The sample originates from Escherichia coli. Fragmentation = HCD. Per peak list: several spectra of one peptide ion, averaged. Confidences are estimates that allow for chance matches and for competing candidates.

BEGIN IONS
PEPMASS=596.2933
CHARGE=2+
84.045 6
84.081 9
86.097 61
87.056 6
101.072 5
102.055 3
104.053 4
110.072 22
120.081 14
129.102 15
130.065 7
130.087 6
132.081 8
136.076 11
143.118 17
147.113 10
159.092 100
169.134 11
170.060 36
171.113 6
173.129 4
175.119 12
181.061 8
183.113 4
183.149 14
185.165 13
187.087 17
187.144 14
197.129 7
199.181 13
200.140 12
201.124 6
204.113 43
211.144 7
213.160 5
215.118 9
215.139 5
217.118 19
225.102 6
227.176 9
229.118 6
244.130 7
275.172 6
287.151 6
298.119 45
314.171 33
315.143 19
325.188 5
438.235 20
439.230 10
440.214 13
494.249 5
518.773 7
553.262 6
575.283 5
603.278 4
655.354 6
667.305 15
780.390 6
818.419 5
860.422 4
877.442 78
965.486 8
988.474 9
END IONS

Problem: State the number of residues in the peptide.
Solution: The peptide has 10 residues.

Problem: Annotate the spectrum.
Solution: y1 = 147.113; y3 = 275.172; y4 = 438.235; y5 = 553.262; y6 = 667.305; y7 = 780.390; y8 = 877.442; y8++ = 439.230; b2 = 315.143; y1-H2O = 129.102; y1-NH3 = 130.087; y2-H2O = 200.140; y2-NH3 = 201.124; y8-NH3 = 860.422; y9-NH3 = 988.474; y9-H2O++ = 494.249; b2-NH3 = 298.119; a2 = 287.151; internal-PI-CO = 183.149; internal-PI = 211.144; internal-PIN = 325.188; internal-PIND = 440.214; internal-PINDY = 603.278; immonium Q-NH3 = 84.045; immonium K-NH3 = 84.081; immonium L/I = 86.097; immonium N = 87.056; immonium Q = 101.072; immonium Y = 136.076; immonium W = 159.092

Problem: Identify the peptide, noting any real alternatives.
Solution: WQPINDYGAK
Reliability: high

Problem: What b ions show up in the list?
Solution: b2.

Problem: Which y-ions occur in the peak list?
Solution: y1, y3, y4, y5, y6, y7 and y8.

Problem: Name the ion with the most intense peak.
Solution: The peak at m/z 159.092 is assigned to immonium W, which represents the immonium ion of tryptophan.

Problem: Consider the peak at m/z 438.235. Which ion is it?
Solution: m/z 438.235 corresponds to y4, i.e. the last 4 residues (YGAK), charge 1+.